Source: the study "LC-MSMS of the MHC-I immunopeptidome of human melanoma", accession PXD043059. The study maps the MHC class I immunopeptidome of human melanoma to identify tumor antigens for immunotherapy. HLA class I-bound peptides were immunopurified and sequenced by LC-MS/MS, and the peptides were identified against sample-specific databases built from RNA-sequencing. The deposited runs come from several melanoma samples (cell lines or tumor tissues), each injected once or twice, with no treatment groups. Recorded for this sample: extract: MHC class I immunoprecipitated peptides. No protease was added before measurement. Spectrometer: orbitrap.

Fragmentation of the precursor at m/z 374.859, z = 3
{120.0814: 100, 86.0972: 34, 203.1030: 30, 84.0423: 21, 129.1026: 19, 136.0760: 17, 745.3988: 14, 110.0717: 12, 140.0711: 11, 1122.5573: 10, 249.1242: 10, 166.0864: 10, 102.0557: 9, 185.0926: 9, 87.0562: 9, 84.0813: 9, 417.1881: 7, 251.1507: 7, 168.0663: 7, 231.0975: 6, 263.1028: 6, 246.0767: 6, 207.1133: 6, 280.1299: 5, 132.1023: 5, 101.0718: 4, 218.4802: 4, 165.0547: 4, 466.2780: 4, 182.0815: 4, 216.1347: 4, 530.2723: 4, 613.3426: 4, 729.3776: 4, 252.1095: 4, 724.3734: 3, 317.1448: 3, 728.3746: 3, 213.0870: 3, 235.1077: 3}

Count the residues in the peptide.
9 residues in total.

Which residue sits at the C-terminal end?
That is phenylalanine (F).

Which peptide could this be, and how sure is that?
{"TEFSKLHNF": "high"}

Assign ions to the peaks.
[(166.0864, "y1"), (280.1299, "y2"), (417.1881, "y3"), (530.2723, "y4"), (745.3988, "y6"), (231.0975, "b2"), (263.1028, "y2-NH3"), (728.3746, "y6-NH3"), (213.0870, "b2-H2O"), (203.1030, "a2"), (1122.5573, "parent"), (207.1133, "internal FS-CO"), (216.1347, "internal SK"), (235.1077, "internal FS"), (251.1507, "internal LH"), (252.1095, "internal HN"), (466.2780, "internal SKLH"), (84.0813, "imm. K-NH3"), (86.0972, "imm. L/I"), (87.0562, "imm. N"), (102.0557, "imm. E"), (110.0717, "imm. H"), (120.0814, "imm. F")]

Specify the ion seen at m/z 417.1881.
The peak at m/z 417.1881 is y3: the last 3 residues (HNF), charge 1+.

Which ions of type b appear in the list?
b2.